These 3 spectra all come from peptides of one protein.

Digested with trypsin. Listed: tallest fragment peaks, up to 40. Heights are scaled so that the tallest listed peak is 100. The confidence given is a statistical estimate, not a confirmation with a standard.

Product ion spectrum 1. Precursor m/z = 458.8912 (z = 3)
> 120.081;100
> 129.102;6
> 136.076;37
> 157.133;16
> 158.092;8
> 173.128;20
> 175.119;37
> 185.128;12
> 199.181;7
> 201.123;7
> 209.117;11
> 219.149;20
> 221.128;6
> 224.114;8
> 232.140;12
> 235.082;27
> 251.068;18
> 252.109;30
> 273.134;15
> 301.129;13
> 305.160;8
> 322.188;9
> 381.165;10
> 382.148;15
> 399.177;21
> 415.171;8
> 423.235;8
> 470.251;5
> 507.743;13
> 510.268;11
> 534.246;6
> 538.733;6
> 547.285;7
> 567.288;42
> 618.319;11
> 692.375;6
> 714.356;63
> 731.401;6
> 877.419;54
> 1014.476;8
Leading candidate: VFNHYFGSTFR
Probability correct: 0.99
Fragment assignments: 120.081 = imm(F), 714.356 = y6, 877.419 = y7, 567.288 = y5, 136.076 = imm(Y), 175.119 = y1, 252.109 = internal NH, 399.177 = internal FNH, 219.149 = a2, 273.134 = internal HY-CO, 301.129 = internal HY, 507.743 = y8^2+, 510.268 = y4, 322.188 = y2, 305.160 = y2-NH3, 224.114 = internal NH-CO, 423.235 = y3, 1014.476 = y8, 158.092 = y1-NH3, 415.171 = internal NHY

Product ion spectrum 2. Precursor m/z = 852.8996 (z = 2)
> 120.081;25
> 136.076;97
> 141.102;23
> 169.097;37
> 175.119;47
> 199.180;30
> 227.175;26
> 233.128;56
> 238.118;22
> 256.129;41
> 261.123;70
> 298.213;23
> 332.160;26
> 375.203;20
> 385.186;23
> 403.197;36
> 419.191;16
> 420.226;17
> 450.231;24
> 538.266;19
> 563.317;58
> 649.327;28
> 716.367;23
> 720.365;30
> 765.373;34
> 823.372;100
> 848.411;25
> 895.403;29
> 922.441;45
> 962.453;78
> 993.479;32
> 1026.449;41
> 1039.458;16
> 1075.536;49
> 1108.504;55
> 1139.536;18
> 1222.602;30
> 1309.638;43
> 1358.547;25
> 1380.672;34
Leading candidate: YPASFINM[+15.9949]SDLSTSR
Probability correct: 0.99
Fragment assignments: 136.076 = imm(Y), 962.453 = y9-CH4SO, 261.123 = b2, 563.317 = y5, 233.128 = a2, 1075.536 = y10-CH4SO, 175.119 = y1, 1309.638 = y12-CH4SO, 256.129 = internal PAS, 1026.449 = y9, 403.197 = internal PASF, 1380.672 = y13-CH4SO, 765.373 = y7, 1222.602 = y11-CH4SO, 332.160 = b3, 120.081 = imm(F), 848.411 = y8-CH4SO, 450.231 = y4, 238.118 = internal PAS-H2O, 375.203 = internal FIN, 1139.536 = y10, 419.191 = b4

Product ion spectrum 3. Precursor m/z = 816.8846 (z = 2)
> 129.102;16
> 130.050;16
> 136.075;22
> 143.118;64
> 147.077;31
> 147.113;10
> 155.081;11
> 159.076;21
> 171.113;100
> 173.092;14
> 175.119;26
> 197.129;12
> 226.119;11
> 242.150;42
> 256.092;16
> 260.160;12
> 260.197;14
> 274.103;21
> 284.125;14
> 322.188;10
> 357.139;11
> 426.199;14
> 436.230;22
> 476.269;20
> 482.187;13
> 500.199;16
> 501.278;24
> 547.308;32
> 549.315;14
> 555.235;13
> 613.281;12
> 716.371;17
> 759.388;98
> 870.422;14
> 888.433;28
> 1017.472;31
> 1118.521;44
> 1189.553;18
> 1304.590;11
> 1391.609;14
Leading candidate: GLASDATEEPDASELK
Probability correct: 0.99
Fragment assignments: 171.113 = b2, 759.388 = y7, 143.118 = a2, 1118.521 = y10, 242.150 = b3, 547.308 = y5, 1017.472 = y9, 888.433 = y8, 274.103 = internal ASD, 159.076 = internal AS, 476.269 = y4, 1189.553 = y11, 500.199 = internal PDASE, 256.092 = internal ASD-H2O, 129.102 = y1-H2O, 870.422 = y8-H2O, 173.092 = internal AT, 1391.609 = y13, 260.197 = y2, 284.125 = internal PDA, 426.199 = b5-H2O, 613.281 = internal PDASEL, 155.081 = internal AT-H2O, 1304.590 = y12, 147.113 = y1

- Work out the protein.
  Cytosolic purine 5'-nucleotidase (PTSG_12614, F2UHD5, Salpingoeca rosetta).

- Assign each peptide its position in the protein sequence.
  YPASFINMSDLSTSR (40-54), GLASDATEEPDASELK (310-325), VFNHYFGSTFR (338-348).

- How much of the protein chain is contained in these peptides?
  Coverage = 42/399 residues = 11%.